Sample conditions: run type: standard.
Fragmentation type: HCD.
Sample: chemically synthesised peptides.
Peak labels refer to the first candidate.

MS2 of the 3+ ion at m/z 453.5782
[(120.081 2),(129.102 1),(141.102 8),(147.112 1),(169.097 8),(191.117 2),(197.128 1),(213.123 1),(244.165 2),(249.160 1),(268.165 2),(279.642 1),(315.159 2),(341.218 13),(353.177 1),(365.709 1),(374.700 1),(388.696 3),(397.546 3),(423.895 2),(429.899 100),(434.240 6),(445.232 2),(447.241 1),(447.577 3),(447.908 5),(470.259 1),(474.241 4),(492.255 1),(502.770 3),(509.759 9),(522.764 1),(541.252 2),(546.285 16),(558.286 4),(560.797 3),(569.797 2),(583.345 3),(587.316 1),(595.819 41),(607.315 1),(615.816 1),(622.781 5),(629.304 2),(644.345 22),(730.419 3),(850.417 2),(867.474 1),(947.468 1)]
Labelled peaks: 147.112 is y1+ +K, 244.165 is y2+ +P, 341.218 is y3+ +P, 470.259 is y4+ +E, 583.345 is y5+ +L, 730.419 is y6+ +F, 365.709 is y6++, 867.474 is y7+ +H, 434.240 is y7++, 502.770 is y8++ +H, 546.285 is y9++ +S, 595.819 is y10++ +V, 397.546 is y10+++, 644.345 is y11++ +P, 429.899 is y11+++, 169.097 is b2+ +AP, 268.165 is b3+ +V, 492.255 is b5+ +SH, 315.159 is b6++ +H, 388.696 is b7++ +F, 445.232 is b8++ +L, 509.759 is b9++ +E, 558.286 is b10++ +P, 129.102 is y1-H2O+, 474.241 is b5-H2O+, 141.102 is a2+, 447.577 is prec-H2O+++, 447.908 is prec-NH3+++, 197.128 is internal PV, 120.081 is Imm-F
Peptide: APVSHHFLEPPK
Estimated confidence: 99%
Mass error: -1.1 ppm | Matched intensity: 89% | Order taken from the database: none